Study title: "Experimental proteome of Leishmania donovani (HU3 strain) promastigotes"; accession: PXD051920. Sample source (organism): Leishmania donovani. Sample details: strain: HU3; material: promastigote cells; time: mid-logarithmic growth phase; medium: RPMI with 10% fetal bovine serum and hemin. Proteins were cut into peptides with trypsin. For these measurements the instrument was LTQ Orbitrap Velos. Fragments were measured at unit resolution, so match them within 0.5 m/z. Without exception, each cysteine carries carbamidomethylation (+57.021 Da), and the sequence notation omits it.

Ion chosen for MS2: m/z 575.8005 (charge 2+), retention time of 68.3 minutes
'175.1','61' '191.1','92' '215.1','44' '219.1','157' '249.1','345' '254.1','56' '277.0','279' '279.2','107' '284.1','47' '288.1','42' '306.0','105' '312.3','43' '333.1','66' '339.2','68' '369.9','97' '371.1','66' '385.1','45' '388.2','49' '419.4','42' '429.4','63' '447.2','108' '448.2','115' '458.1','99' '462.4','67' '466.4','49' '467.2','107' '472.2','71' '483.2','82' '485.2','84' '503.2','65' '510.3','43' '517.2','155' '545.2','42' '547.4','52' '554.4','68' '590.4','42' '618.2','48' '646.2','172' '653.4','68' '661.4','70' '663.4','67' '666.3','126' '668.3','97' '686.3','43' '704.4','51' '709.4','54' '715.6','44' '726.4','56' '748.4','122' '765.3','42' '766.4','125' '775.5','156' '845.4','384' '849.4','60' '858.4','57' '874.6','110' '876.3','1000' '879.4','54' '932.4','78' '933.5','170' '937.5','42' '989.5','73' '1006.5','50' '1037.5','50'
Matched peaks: 175.1 is y1 | 333.1 is y3 | 447.2 is y4 | 661.4 is y6 | 748.4 is y7 | 845.4 is y8 | 932.4 is y9 | 467.2 is y9^2 | 219.1 is b2 | 306.0 is b3 | 704.4 is b7 | 215.1 is y2-NH3 | 288.1 is b3-H2O | 385.1 is b4-H2O | 472.2 is b5-H2O | 686.3 is b7-H2O | 191.1 is a2
Interpretation: AFSPSTINTGR
ID confidence: very strong, 99%
PTMs: none
Chemical formula: C49H79N15O17
Monoisotopic mass: 1149.5778 Da
Bond coverage: 7 of 10
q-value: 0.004
Stretches of unproven order: A1-F2, T6-I7, T9-G10